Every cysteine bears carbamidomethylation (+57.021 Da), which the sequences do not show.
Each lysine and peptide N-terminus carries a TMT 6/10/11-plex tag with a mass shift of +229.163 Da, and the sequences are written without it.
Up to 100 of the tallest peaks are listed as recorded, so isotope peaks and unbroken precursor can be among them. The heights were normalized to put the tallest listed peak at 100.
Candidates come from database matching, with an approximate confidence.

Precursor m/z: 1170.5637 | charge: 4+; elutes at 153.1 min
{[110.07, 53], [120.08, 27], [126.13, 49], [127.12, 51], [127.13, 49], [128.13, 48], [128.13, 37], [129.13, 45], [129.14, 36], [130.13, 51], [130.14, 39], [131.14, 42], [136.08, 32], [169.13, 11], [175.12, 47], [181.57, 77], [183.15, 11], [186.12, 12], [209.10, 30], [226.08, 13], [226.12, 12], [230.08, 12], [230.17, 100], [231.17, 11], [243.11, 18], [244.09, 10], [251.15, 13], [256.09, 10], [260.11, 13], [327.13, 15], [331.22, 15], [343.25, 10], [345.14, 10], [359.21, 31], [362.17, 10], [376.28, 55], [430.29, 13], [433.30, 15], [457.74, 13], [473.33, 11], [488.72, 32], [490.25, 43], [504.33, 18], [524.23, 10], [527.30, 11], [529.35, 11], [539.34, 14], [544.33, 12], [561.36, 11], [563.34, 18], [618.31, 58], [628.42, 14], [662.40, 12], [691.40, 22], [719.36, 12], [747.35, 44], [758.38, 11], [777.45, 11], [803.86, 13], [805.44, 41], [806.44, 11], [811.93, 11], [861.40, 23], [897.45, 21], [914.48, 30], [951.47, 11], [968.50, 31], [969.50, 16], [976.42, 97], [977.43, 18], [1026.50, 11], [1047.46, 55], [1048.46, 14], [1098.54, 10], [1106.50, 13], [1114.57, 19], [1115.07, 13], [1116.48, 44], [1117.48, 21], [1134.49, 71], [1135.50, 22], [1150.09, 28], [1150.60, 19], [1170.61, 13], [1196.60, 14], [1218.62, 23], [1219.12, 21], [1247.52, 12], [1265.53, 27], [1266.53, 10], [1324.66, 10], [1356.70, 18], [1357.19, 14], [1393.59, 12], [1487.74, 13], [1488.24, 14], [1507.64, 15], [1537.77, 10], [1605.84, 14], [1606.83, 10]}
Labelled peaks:
m/z 175.12: y1+
m/z 331.22: y2+
m/z 430.29: y3+
m/z 544.33: y4+
m/z 914.48: y8+
m/z 457.74: y8++
m/z 811.93: y15++
m/z 1114.57: y21++
m/z 1150.09: y22++
m/z 1218.62: y23++
m/z 1356.70: y25++
m/z 1487.74: y27++
m/z 359.21: b1+
m/z 490.25: b2+
m/z 618.31: b3+
m/z 747.35: b4+
m/z 861.40: b5+
m/z 976.42: b6+
m/z 1047.46: b7+
m/z 1134.49: b8+
m/z 1265.53: b9+
m/z 1393.59: b10+
m/z 1507.64: b11+
m/z 527.30: y4-NH3+
m/z 897.45: y8-NH3+
m/z 1026.50: y9-NH3+
m/z 1196.60: y11-NH3+
m/z 1324.66: y12-NH3+
m/z 1605.84: y15-NH3+
m/z 1116.48: b8-H2O+
m/z 1247.52: b9-H2O+
m/z 719.36: a4+
m/z 1106.50: a8+
m/z 209.10: internal HA
m/z 226.08: internal EN-H2O
m/z 230.08: internal ND
m/z 243.11: internal QN
m/z 244.09: internal EN
m/z 251.15: internal LH
m/z 260.11: internal MQ
m/z 362.17: internal VFD
m/z 110.07: imm(H)
m/z 120.08: imm(F)
m/z 136.08: imm(Y)
m/z 230.17: cleaved tag
m/z 126.13: tag reporter
m/z 127.12: tag reporter
m/z 127.13: tag reporter
m/z 128.13: tag reporter
m/z 128.13: tag reporter
m/z 129.13: tag reporter
m/z 129.14: tag reporter
m/z 130.13: tag reporter
m/z 130.14: tag reporter
m/z 131.14: tag reporter
m/z 231.17: cleaved tag iso1
m/z 977.43: b6+ iso1
m/z 1048.46: b7+ iso1
m/z 1115.07: y21++ iso1
m/z 1117.48: b8-H2O+ iso1
m/z 1135.50: b8+ iso1
m/z 1150.60: y22++ iso1
m/z 1219.12: y23++ iso1
m/z 1266.53: b9+ iso1
m/z 1357.19: y25++ iso1
m/z 1488.24: y27++ iso1
m/z 1606.83: y15-NH3+ iso1
Suggested sequence: EMQENDASMQNVVFDYLHATAFQGTPLAQAVEGPSENVRR [99%]
Chemical formula: C198[13C]4H313N56[15N]O67S2; Monoisotopic mass: 4678.2383 Da; Mass error: -2.7 ppm; Bond coverage: 22 of 39

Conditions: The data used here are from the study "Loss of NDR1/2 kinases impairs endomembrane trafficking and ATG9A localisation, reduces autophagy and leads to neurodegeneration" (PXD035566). Organism: Mus musculus. Hippocampus lysis, trypsin digestion, TMT 10-plex labelling, pooling, C18 cleanup, sequential TiO2/Fe-NTA phosphoenrichment (flow-through for total proteome), high-pH reversed-phase fractionation; DDA on Orbitrap Eclipse with HCD MS2 or SPS MS3. Sample conditions: strain: C57BL/6J background; material: hippocampus; time: postnatal day 20; extract: total proteome (phospho-enrichment flow-through), high-pH reversed-phase fraction; tmt mix: 5 control and 5 Ndr1/2 double knockout hippocampi; fraction: high-pH fraction 4. Proteins were subjected to digestion with trypsin. The spectra come from Orbitrap Eclipse, and fragmentation was by HCD.